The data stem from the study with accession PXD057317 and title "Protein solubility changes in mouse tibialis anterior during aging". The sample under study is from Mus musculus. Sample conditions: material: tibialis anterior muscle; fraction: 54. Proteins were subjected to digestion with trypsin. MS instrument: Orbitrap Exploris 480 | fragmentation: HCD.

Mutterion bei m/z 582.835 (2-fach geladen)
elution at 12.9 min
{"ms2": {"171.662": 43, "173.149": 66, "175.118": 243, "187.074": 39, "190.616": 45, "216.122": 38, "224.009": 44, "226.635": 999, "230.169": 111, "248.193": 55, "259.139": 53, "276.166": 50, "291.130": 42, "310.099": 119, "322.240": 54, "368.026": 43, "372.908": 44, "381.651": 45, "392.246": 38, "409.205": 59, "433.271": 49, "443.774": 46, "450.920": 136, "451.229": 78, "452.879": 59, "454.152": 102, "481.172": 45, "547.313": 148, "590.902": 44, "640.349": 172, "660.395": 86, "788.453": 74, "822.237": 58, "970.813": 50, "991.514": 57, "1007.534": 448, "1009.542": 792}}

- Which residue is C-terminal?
  That is arginine (R).

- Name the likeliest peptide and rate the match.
  (tmtpro)-QNLQTTR
Chance of being right: 99%

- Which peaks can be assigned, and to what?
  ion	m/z
y1	175.12
y2	276.17
b1	433.27
b2	547.31
b3	660.40
b4	788.45
y2-NH3	259.14

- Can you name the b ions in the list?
  b1, b2, b3 and b4.

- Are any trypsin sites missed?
  Missed sites: 0.

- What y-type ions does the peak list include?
  y1 and y2.